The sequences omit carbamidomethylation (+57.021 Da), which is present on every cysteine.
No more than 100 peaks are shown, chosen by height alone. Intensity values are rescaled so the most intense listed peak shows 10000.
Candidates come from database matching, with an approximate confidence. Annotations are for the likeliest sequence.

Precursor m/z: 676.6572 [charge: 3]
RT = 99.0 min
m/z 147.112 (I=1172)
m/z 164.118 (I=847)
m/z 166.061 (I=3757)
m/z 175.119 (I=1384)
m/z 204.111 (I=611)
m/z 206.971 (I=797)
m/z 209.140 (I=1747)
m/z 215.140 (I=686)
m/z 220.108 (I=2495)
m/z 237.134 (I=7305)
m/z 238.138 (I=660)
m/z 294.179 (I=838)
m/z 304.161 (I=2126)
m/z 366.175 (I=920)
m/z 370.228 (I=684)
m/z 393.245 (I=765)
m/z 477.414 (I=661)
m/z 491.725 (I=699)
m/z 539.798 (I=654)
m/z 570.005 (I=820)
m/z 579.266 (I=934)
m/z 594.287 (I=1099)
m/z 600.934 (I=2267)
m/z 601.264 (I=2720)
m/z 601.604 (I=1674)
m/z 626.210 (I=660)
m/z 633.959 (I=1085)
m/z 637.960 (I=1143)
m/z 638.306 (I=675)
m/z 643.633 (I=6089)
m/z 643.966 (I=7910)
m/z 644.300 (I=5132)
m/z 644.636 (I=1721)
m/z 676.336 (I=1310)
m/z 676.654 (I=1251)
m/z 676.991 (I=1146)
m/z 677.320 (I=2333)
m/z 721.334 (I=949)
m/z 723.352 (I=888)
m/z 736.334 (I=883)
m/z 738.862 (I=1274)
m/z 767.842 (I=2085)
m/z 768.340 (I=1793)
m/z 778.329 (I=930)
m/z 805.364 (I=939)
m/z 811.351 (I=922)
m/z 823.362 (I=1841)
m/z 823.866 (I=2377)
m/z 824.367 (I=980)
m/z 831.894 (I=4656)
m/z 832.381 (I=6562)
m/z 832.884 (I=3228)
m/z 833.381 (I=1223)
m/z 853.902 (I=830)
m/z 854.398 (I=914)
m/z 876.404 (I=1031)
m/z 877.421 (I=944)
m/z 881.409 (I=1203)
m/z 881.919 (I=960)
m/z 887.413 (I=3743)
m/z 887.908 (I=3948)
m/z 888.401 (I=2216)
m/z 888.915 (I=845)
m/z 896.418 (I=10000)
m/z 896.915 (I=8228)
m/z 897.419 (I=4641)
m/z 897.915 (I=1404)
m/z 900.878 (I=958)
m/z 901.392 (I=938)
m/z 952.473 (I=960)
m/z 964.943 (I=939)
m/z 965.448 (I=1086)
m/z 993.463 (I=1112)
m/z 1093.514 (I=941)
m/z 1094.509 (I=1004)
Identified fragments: no assignments
Top hit: no confident match

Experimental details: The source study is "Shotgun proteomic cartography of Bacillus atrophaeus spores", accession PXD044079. The origin of the sample is Bacillus atrophaeus ATCC 9372. Sample conditions: strain: ATCC 9372; material: spores; extract: SDS-PAGE single band, trypsin digest. enzyme=trypsin. Instrument = Q Exactive HF.